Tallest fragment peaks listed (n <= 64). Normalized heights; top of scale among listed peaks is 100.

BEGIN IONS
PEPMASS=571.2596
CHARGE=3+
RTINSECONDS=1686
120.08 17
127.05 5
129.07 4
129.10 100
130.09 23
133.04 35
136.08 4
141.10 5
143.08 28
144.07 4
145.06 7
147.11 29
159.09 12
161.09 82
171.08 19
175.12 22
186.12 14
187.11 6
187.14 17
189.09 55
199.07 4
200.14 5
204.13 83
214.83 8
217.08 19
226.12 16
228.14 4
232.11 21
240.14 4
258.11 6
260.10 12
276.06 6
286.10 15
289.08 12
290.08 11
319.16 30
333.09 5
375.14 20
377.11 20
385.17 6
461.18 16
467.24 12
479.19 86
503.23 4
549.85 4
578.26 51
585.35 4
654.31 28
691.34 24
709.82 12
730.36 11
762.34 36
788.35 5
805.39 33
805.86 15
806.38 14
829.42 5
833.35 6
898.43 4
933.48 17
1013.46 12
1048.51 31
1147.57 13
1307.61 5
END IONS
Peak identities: 147.11 y1 +K, 204.13 y2 +G, 319.16 y3 +D, 479.19 y4 +C(cam), 578.26 y5 +V, 691.34 y6 +L, 805.39 y7 +N, 933.48 y8 +K, 467.24 y8(2+), 1048.51 y9 +D, 1147.57 y10 +V, 1307.61 y11 +C(cam), 654.31 y11(2+), 762.34 y13(2+) +SE, 805.86 y14(2+) +S, 189.09 b2 +TS, 129.10 y1-H2O, 130.09 y1-NH3, 186.12 y2-H2O, 187.11 y2-NH3, 461.18 y4-H2O, 788.35 y7-NH3, 709.82 y12-H2O(2+), 171.08 b2-H2O, 258.11 b3-H2O, 161.09 a2, 199.07 int. SE-H2O, 200.14 int. NL-CO, 217.08 int. SE, 228.14 int. NL, 232.11 int. C(cam)V-CO, 260.10 int. C(cam)V, 276.06 int. C(cam)D, 290.08 int. EC(cam), 333.09 int. C(cam)DG, 375.14 int. C(cam)VD, 377.11 int. SEC(cam), 503.23 int. C(cam)VDK, 133.04 imm C(cam)
Peptide: TSSEC(cam)VDKNLVC(cam)DGK
Probability: 0.99
Other contenders: n/a
Chemical formula: C67H114N20O28S2 | Calculated mass: 1710.7553 Da | Error: +1.0 ppm | Matched intensity: 80% | Bond coverage: 13 of 14 | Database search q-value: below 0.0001 | Protein match: CUB domain-containing protein (DPMN_170923, A0A9D4E0A6) | Measured neutral mass: 1710.757 Da | Order not fixed by the main ion series: S3-E4

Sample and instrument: Organism of origin: Dreissena polymorpha. Proteogenomic study of zebra mussel hemolymph combining RNA-seq-derived protein databases with shotgun proteomics to discover immune proteins in hemocytes and plasma. Four hemolymph-derived protein samples were analysed. Proteins were subjected to digestion with trypsin. The experiment used Q Exactive as its mass spectrometer.